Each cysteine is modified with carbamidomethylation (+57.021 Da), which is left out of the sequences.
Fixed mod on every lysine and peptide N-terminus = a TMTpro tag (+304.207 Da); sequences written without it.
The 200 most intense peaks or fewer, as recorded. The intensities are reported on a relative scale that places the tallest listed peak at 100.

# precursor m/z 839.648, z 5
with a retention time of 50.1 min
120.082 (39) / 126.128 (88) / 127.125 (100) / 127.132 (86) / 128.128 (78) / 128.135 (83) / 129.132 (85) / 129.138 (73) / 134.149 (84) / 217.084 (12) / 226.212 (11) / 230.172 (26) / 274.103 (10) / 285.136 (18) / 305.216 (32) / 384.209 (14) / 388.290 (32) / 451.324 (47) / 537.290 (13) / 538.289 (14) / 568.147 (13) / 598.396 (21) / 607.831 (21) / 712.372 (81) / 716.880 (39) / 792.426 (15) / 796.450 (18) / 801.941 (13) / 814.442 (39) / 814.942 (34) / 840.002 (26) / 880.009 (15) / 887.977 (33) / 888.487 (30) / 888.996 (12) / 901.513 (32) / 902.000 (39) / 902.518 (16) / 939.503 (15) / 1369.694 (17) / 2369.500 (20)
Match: MEFPEQEKFPSSFAEPLDKGEMEFK (0.90)
Modified residues: only the fixed ones; Monoisotopic mass: 4193.1847 Da; Bonds covered: 7 of 24; Species: Mus musculus; Measured neutral mass: 4193.204 Da
Peak labels:
- immonium F, 120.082
- tag reporter, 126.128
- tag reporter, 127.125
- tag reporter, 127.132
- tag reporter, 128.128
- tag reporter, 128.135
- tag reporter, 129.132
- tag reporter, 129.138
- tag reporter, 134.149
- tag ion, 305.216
- y1, 451.324
- y2, 598.396
- b3, 712.372
- y8^2, 796.450
- b8^2, 814.442
- b8^2 iso1, 814.942
- b9^2, 887.977
- y10^2, 901.513

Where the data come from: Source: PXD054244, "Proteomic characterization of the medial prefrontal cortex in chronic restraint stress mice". Source organism: Mus musculus. The sample: material: medial prefrontal cortex. The digestion used trypsin. Spectra from Orbitrap Fusion Lumos.